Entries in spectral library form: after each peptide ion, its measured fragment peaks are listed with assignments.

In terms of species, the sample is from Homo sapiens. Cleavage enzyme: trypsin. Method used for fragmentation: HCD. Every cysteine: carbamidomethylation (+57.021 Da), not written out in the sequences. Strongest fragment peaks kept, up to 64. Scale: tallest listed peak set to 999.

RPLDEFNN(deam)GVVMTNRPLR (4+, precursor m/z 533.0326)
120.082 / 822 imm F;
129.103 / 135;
136.077 / 48;
147.114 / 37;
167.057 / 34;
169.063 / 34;
170.094 / 36;
175.121 / 177 y_1;
183.150 / 36;
186.088 / 75;
199.183 / 37;
221.086 / 32;
225.045 / 116;
228.136 / 36;
239.097 / 311;
244.167 / 123;
246.093 / 41;
254.163 / 96 b_2;
262.121 / 39 internal FN;
272.127 / 35 internal N(deam)GV;
272.175 / 32;
295.106 / 41;
299.064 / 103;
333.936 / 83;
347.691 / 37;
350.985 / 205;
367.246 / 150 b_3;
369.125 / 50;
378.731 / 49 y_6++;
385.260 / 51 y_3;
444.252 / 417 y_7++;
482.276 / 482 b_4;
493.786 / 888 y_8++;
543.320 / 304 y_9++;
571.832 / 895 y_10++;
583.325 / 139 a_5;
584.821 / 34;
588.264 / 33;
602.299 / 39;
606.340 / 173;
611.319 / 999 b_5;
620.343 / 127 y_11-H2O++;
620.836 / 117 y_11-NH3++;
628.856 / 47;
629.346 / 800 y_11++;
633.313 / 34;
659.376 / 50;
670.784 / 37;
672.370 / 34;
677.365 / 158 y_12-H2O++;
677.859 / 302 y_12-NH3++;
686.365 / 471 y_12++;
705.804 / 35;
706.302 / 104;
716.416 / 102;
717.421 / 212;
730.393 / 130 a_6;
739.429 / 47 y_6-NH3;
758.389 / 290 b_6;
818.462 / 129;
839.425 / 82;
870.466 / 92 y_7-NH3;
872.435 / 122 b_7;
1044.469 / 39
Probability correct: 0.99